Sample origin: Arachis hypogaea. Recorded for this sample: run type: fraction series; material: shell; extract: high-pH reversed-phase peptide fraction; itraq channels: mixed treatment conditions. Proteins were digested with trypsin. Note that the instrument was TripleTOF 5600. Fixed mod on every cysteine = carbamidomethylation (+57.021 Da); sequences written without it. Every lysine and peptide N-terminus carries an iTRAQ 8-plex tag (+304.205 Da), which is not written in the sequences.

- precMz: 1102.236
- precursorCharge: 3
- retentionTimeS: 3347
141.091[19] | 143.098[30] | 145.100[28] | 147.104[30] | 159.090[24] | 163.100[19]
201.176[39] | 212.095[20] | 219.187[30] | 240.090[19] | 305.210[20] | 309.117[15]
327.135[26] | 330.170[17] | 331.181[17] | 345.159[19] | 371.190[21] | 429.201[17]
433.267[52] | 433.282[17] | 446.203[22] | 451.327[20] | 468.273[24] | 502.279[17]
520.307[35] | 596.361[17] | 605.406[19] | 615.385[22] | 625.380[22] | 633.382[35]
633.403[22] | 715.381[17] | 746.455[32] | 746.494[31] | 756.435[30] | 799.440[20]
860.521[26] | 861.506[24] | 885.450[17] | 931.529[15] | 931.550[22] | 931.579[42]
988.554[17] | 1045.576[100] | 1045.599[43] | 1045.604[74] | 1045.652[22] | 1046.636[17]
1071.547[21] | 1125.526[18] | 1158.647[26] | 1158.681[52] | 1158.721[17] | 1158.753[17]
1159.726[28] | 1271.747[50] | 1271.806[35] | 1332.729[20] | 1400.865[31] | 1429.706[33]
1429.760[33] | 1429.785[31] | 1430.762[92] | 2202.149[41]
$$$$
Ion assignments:
m/z 625.380: y(3) +SSK
m/z 756.435: y(4) +M
m/z 885.450: y(5) +E
m/z 1071.547: y(7) +SV
m/z 1429.706: y(11)
m/z 715.381: y(11)(2+)
m/z 433.267: b(1) +Q
m/z 520.307: b(2) +S
m/z 633.382: b(3) +L
m/z 860.521: b(5) +IN
m/z 931.550: b(6) +A
m/z 988.554: b(7) +G
m/z 1045.599: b(8) +G
m/z 1158.681: b(9) +I
m/z 1271.747: b(10) +I
m/z 615.385: b(3)-18
m/z 371.190: internal-IEQ
m/z 446.203: internal-PGGFS
m/z 305.210: cleaved tag
First choice: QSLINAGGIIEQSFLPGGFSVEMSSK
ID confidence: confident
Modified residues: only the fixed ones; Calculated monoisotopic mass: 3303.7634 Da; Matched intensity: 30%; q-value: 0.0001; Measured neutral mass: 3303.686 Da